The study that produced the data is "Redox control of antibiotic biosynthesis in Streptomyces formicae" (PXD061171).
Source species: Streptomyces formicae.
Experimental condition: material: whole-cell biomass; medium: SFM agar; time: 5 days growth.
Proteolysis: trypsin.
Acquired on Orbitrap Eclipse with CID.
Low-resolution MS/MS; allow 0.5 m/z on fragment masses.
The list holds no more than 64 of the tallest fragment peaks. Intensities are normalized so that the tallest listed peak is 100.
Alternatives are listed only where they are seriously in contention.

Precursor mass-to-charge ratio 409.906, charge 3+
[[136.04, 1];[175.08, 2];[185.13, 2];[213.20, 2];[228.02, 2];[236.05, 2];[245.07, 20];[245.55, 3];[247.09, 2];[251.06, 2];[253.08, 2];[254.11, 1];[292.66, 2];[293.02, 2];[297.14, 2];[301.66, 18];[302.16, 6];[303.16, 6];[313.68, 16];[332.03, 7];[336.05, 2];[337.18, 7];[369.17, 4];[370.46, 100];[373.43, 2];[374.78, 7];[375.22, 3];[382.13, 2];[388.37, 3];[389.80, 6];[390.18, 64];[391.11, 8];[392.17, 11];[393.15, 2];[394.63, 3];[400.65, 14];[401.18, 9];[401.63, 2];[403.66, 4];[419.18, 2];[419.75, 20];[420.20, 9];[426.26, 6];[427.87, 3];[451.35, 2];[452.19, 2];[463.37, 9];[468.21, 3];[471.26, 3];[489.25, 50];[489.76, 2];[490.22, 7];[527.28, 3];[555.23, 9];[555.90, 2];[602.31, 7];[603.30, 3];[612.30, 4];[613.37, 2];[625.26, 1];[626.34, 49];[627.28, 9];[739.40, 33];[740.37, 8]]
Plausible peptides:
* [TMTpro]-SYALVSQR | confident
Modified residues: a TMTpro tag on the N-terminus
Measured neutral mass: 1226.696 Da
Order not shown by the fragments: Q7-R8
Labelled peaks:
[[136.04, 1] (?);[175.08, 2] (?);[185.13, 2] (?);[213.20, 2] (?);[228.02, 2] (?);[236.05, 2] (?);[245.07, 20] (y4++);[245.55, 3] (?);[247.09, 2] (?);[251.06, 2] (?);[253.08, 2] (?);[254.11, 1] (?);[292.66, 2] (?);[293.02, 2] (?);[297.14, 2] (?);[301.66, 18] (y5++);[302.16, 6] (?);[303.16, 6] (y2);[313.68, 16] (b3++);[332.03, 7] (?);[336.05, 2] (?);[337.18, 7] (y6++);[369.17, 4] (?);[370.46, 100] (b4++);[373.43, 2] (?);[374.78, 7] (?);[375.22, 3] (?);[382.13, 2] (?);[388.37, 3] (?);[389.80, 6] (?);[390.18, 64] (y3);[391.11, 8] (y3 isotope);[392.17, 11] (b1);[393.15, 2] (b1 isotope);[394.63, 3] (?);[400.65, 14] (?);[401.18, 9] (?);[401.63, 2] (?);[403.66, 4] (?);[419.18, 2] (?);[419.75, 20] (b5++);[420.20, 9] (?);[426.26, 6] (?);[427.87, 3] (?);[451.35, 2] (?);[452.19, 2] (?);[463.37, 9] (b6++);[468.21, 3] (?);[471.26, 3] (y4-H2O);[489.25, 50] (y4);[489.76, 2] (?);[490.22, 7] (?);[527.28, 3] (?);[555.23, 9] (b2);[555.90, 2] (?);[602.31, 7] (y5);[603.30, 3] (y5 isotope);[612.30, 4] (?);[613.37, 2] (?);[625.26, 1] (?);[626.34, 49] (b3);[627.28, 9] (b3 isotope);[739.40, 33] (b4);[740.37, 8] (b4 isotope)]